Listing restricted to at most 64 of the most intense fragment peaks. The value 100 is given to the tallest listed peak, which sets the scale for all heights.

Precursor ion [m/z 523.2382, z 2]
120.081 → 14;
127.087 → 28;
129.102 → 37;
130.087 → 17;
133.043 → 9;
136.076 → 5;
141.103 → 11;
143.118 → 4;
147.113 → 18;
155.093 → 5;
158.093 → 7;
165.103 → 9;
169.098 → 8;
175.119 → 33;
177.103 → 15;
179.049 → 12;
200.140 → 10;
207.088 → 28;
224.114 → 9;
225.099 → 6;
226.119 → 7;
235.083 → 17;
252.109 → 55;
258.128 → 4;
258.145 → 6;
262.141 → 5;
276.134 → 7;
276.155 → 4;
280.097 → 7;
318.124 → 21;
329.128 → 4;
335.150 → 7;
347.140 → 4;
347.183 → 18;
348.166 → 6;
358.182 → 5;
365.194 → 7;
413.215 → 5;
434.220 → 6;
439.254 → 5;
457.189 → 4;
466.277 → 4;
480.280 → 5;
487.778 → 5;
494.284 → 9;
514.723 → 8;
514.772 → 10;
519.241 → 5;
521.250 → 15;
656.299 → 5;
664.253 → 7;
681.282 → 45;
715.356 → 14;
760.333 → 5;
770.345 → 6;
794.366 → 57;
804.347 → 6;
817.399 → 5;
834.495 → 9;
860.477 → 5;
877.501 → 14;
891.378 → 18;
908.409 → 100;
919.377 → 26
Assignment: HNIC[+57.0215]SVC[+57.0215]R
Est. probability: 99%
PTMs: carbamidomethylation on C4 and carbamidomethylation on C7
Elemental formula: C40H68N16O13S2
Protein match: Transportin-3 (TNPO3, Q9Y5L0)
Location: 524-531
Taxon: Homo sapiens
Stretches of unproven order: none
Ion assignments:
* 175.119 = y1 +R
* 335.150 = y2 +C[+57.0215]
* 434.220 = y3 +V
* 521.250 = y4 +S
* 681.282 = y5 +C[+57.0215]
* 794.366 = y6 +I
* 908.409 = y7 +N
* 252.109 = b2 +HN
* 365.194 = b3 +I
* 158.093 = y1-NH3
* 318.124 = y2-NH3
* 664.253 = y5-NH3
* 891.378 = y7-NH3
* 235.083 = b2-NH3
* 347.183 = b3-H2O
* 348.166 = b3-NH3
* 224.114 = a2
* 514.723 = precursor-NH3²⁺
* 329.128 = C[+57.0215]SV-H2O internal
* 347.140 = C[+57.0215]SV internal
* 133.043 = immonium C(cam)

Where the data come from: Derived from Homo sapiens. Conditions of this sample: clinical group: histologically normal; time: adult; material: monocytes; extract: basic reversed-phase peptide fractionation; method: basic reversed-phase fractionation, LTQ Orbitrap Elite; fraction: 25. Method used for fragmentation: HCD.